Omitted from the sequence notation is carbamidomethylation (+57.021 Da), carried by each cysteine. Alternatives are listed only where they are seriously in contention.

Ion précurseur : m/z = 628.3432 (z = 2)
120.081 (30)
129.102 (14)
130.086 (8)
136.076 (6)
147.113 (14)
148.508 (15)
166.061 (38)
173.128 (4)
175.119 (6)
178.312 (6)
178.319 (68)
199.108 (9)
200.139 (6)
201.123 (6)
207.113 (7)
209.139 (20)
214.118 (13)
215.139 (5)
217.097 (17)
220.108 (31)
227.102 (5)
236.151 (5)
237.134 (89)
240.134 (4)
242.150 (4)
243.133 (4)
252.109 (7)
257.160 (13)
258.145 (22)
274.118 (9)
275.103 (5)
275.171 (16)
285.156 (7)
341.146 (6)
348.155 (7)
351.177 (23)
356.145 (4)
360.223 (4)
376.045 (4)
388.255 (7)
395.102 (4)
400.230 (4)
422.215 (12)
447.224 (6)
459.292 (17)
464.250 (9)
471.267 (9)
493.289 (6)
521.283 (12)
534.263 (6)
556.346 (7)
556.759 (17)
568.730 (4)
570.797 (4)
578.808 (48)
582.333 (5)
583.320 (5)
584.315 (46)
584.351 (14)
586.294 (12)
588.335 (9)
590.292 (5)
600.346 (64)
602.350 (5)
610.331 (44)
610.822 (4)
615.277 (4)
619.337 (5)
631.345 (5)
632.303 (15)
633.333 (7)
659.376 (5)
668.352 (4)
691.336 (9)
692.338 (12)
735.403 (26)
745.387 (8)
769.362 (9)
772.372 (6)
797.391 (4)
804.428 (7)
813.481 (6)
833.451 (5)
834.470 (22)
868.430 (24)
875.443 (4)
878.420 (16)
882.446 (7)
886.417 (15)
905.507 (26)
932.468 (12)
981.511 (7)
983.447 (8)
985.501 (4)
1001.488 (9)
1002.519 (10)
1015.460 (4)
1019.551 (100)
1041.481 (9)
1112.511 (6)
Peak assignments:
* 147.113 = y1 +K
* 275.171 = y2 +Q
* 388.255 = y3 +I
* 459.292 = y4 +A
* 588.335 = y5 +E
* 735.403 = y6 +F
* 834.470 = y7 +V
* 905.507 = y8 +A
* 1019.551 = y9 +N
* 578.808 = y10^2+ +H
* 237.134 = b2 +VH
* 351.177 = b3 +N
* 422.215 = b4 +A
* 521.283 = b5 +V
* 668.352 = b6 +F
* 797.391 = b7 +E
* 868.430 = b8 +A
* 981.511 = b9 +I
* 129.102 = y1-H2O
* 130.086 = y1-NH3
* 257.160 = y2-H2O
* 258.145 = y2-NH3
* 1002.519 = y9-NH3
* 209.139 = a2
* 493.289 = a5
* 619.337 = p-H2O^2+
* 242.150 = int. IQ
* 252.109 = int. HN
* 285.156 = int. NAV
* 348.155 = int. FEA
* 447.224 = int. AVFE
* 120.081 = imm(F)
Call: VHNAVFEAIQK, probability 99%
Modified residues: none
Theoretical neutral mass: 1254.6721 Da
Share of listed intensity explained: 45%
Observed mass: 1254.672 Da
Residues the ladder does not order: none
Probably mixed in: AAPENWDAGAPR/2 at m/z 627.80, with y1 175.119, b3 240.134, y4 400.230, y5 471.267, y6 586.294, y7 772.372, y8 886.417, y9 1015.460, y10 1112.511

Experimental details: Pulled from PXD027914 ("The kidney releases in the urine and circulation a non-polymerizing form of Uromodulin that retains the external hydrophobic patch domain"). Recorded for this sample: organism: Homo sapiens; method: Orbitrap Fusion Lumos, trypsin digest, EThcD. Cleaved with trypsin. Acquired with HCD fragmentation.